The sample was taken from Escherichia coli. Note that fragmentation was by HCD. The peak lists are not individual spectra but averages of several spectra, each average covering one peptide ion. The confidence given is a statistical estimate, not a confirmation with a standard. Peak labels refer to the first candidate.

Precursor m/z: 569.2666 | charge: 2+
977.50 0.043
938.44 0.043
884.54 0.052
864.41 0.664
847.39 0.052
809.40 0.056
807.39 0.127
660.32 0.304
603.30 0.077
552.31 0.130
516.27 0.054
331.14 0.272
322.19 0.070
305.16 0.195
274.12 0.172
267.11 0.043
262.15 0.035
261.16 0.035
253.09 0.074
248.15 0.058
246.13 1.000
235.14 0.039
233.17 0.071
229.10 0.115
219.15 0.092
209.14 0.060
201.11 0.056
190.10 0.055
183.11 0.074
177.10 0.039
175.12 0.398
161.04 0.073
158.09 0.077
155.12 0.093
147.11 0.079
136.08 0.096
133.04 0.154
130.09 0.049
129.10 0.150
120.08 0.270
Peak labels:
* 175.12 = y(1)
* 322.19 = y(2)
* 516.27 = y(4)
* 603.30 = y(5)
* 660.32 = y(6)
* 807.39 = y(7)
* 864.41 = y(8)
* 977.50 = y(9)
* 274.12 = b(2)
* 331.14 = b(3)
* 158.09 = y(1)-NH3
* 305.16 = y(2)-NH3
* 847.39 = y(8)-NH3
* 133.04 = a(1)
* 246.13 = a(2)
* 120.08 = Imm-F
Best match: C[Carbamidomethyl]LGFGSGHFR
Confidence: very strong
Monoisotopic mass: 1136.5185 Da | Matched intensity: 70% | Bond coverage: 8 of 9